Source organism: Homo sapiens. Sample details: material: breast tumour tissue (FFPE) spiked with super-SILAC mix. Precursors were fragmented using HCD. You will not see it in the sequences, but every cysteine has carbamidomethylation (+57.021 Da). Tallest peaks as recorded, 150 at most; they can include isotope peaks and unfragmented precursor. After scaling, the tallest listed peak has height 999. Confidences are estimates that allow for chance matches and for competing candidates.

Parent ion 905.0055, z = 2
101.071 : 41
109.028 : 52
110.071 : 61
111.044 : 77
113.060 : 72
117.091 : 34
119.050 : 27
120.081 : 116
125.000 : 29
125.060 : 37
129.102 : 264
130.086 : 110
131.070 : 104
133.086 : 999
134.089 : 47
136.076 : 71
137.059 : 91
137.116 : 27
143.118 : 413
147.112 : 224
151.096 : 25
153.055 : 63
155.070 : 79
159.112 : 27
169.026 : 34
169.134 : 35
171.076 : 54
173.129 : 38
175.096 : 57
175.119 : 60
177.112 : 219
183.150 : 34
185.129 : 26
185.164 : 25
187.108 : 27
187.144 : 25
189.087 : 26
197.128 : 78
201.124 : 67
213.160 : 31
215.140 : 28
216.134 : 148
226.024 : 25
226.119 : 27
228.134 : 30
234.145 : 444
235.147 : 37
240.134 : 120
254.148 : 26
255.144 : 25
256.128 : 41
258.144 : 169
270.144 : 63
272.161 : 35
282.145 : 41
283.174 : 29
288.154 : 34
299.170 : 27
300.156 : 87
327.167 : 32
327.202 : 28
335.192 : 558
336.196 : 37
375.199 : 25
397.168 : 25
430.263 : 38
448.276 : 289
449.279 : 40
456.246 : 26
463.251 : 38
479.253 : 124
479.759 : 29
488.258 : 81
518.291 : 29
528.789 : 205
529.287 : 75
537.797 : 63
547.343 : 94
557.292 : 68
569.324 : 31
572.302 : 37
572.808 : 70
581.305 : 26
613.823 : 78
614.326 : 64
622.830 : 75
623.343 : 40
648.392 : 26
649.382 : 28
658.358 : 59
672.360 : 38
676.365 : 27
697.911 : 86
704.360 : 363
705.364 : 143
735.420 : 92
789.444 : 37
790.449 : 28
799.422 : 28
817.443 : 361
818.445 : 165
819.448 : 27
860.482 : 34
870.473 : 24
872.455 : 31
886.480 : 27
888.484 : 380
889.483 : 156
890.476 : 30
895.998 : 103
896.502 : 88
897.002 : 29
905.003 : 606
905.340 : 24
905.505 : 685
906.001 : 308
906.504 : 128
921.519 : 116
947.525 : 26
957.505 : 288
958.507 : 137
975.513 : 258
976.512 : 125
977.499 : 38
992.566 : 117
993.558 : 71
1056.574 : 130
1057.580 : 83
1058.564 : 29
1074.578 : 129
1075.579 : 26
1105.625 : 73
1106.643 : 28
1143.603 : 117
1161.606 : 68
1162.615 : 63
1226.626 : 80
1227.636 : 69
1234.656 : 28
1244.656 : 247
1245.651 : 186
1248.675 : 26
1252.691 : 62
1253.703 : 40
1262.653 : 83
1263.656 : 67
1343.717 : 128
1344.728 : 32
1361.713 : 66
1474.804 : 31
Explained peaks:
905.505 parent^2 M+1
905.003 parent^2
335.192 y3
234.145 y2
888.484 b8
704.360 b6
817.443 b7
906.001 parent^2 M+2
448.276 y4
957.505 b9-H2O
129.102 y1-H2O
975.513 b9
1244.656 b12-H2O
147.112 y1
528.789 b10-H2O^2
1245.651 b12-H2O M+1
258.144 int ASV
818.445 b7 M+1
889.483 b8 M+1
216.134 y2-H2O
705.364 b6 M+1
958.507 b9-H2O M+1
1056.574 b10-H2O
1074.578 b10
1343.717 b13-H2O
906.504 parent^2 M+3
976.512 b9 M+1
479.253 b9-H2O^2
240.134 int ASV-H2O
992.566 y10
1143.603 b11-H2O
120.081 immonium F
921.519 y9
130.086 y1-NH3
895.998 parent-H2O^2
547.343 y5
735.420 y7
896.502 parent-H2O^2 M+1
1057.580 b10-H2O M+1
1262.653 b12
488.258 b9^2
197.128 int LT-H2O
529.287 b10-H2O^2 M+1
622.830 b12-H2O^2
1105.625 y11
572.808 b11-NH3^2
1161.606 b11
557.292 b5
201.124 int SL
1263.656 b12 M+1
1361.713 b13
537.797 b10^2
270.144 int VST-H2O
1162.615 b11 M+1
1252.691 y12
171.076 int ST-H2O
449.279 y4 M+1
1253.703 y12 M+1
672.360 b13-H2O^2
430.263 y4-H2O
173.129 int SL-CO
336.196 y3 M+1
572.302 b11-H2O^2
789.444 a7
235.147 y2 M+1
272.161 int LAS
860.482 a8
288.154 int VST
1344.728 b13-H2O M+1
1474.804 b14
213.160 int VL
479.759 b9-H2O^2 M+1
897.002 parent-H2O^2 M+2
790.449 a7 M+1
799.422 b7-H2O
215.140 int LT
187.108 int SV
819.448 b7 M+2
676.365 a6
159.112 int SV-CO
254.148 int LAS-H2O
581.305 b11^2
189.087 int ST
648.392 y6
1075.579 b10 M+1
185.129 int LA
185.164 int VL-CO
187.144 int LT-CO
870.473 b8-H2O
Peptide matches:
  [+42.0106]-ASLDKFLASVSTVLTSK	0.99
Modifications: acetylation on the N-terminus | Elemental formula: C81H137N19O27 | Calculated mass: 1807.9931 Da | Precursor error: +1.8 ppm | Matched intensity: 72% | Backbone bonds with an ion: 12 of 16 | Protein match: Hemoglobin subunit alpha (HBA1, P69905) | Taxon: Homo sapiens | Order not shown by the fragments: A1-K5